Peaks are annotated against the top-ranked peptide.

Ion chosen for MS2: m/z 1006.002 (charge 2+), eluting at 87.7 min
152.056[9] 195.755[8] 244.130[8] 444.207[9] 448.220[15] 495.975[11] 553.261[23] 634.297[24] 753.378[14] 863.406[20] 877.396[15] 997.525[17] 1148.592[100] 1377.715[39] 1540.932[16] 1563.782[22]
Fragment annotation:
int DK: 244.130
b4: 448.220
y5: 553.261
b5: 634.297
y7: 753.378
b7: 863.406
y11: 1148.592
y13: 1377.715
y14: 1563.782
Peptide call: FGDKWTQPANIVTN(+0.98)GAYK
Confidence: 0.80
Next best: another sequence or form, 0.20
Observed mass: 2009.989 Da

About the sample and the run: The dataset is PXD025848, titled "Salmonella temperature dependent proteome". Biological source: Salmonella enterica subsp. enterica serovar Typhimurium str. 14028S. Sample details: strain: 14028s (NCTC 12023); genotype: wild type; material: whole cell lysate; treatment: growth temperature 20 °C; medium: LB medium. Digestion: trypsin. MS used: Q Exactive.